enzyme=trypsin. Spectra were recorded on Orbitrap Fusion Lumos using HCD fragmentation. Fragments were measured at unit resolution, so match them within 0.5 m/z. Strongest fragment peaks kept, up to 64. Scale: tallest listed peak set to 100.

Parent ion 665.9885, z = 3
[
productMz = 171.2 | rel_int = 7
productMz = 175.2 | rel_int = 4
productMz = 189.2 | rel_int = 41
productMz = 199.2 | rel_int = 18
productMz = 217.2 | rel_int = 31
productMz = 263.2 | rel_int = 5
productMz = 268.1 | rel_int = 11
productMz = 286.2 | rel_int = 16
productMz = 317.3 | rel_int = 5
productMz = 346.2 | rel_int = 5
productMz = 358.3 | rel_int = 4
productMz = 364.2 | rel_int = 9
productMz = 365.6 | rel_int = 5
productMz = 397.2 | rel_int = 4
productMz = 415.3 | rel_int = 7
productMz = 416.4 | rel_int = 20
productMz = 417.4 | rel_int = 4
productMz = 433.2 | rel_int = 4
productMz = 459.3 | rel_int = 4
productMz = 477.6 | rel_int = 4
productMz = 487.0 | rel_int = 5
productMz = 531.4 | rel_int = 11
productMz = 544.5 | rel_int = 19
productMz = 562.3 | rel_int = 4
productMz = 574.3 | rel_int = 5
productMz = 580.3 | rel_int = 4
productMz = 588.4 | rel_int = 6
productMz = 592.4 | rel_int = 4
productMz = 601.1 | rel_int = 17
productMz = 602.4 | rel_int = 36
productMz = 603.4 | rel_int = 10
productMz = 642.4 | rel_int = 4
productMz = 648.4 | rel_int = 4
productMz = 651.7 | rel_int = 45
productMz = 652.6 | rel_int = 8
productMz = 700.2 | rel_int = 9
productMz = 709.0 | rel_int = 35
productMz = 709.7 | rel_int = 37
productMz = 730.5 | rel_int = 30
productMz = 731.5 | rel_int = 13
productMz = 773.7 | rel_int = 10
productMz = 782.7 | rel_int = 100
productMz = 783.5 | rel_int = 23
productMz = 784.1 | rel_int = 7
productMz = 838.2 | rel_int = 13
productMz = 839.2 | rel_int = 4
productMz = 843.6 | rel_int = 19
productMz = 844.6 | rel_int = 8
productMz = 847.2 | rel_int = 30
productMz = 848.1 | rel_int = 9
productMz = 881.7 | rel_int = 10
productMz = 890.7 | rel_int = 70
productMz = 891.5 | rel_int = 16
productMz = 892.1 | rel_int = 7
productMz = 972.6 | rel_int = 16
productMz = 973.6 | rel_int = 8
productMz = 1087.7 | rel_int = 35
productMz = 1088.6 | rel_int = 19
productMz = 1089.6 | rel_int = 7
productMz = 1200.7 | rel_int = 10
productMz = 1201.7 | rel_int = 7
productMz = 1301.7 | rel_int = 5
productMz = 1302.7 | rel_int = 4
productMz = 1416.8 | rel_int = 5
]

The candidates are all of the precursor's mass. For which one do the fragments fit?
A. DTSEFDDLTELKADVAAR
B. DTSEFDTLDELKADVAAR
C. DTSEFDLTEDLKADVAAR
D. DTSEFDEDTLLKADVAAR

Answer: B (DTSEFDTLDELKADVAAR). Count of matched b and y ions: 20 for A, 24 for B, 20 for C and 18 for D.

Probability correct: 99%
Interpreted peaks: 175.2: y1, 189.2: a2, 199.2: b2-H2O, 217.2: b2, 286.2: b3-H2O, 317.3: y3, 415.3: b4-H2O, 416.4: y4, 417.4: y4 isotope, 433.2: b4, 487.0: y9^2+, 531.4: y5, 544.5: y10^2+, 562.3: b5-H2O, 580.3: b5, 601.1: y11^2+, 602.4: y6, 603.4: y6 isotope, 642.4: y12-H2O^2+, 651.7: y12^2+, 700.2: y13-H2O^2+, 709.0: y13^2+, 730.5: y7, 731.5: y7 isotope, 773.7: y14-H2O^2+, 782.7: y14^2+, 838.2: y15-H2O^2+, 843.6: y8, 844.6: y8 isotope, 847.2: y15^2+, 881.7: y16-H2O^2+, 890.7: y16^2+, 972.6: y9, 973.6: y9 isotope, 1087.7: y10, 1088.6: y10 isotope, 1200.7: y11, 1201.7: y11 isotope, 1301.7: y12, 1302.7: y12 isotope, 1416.8: y13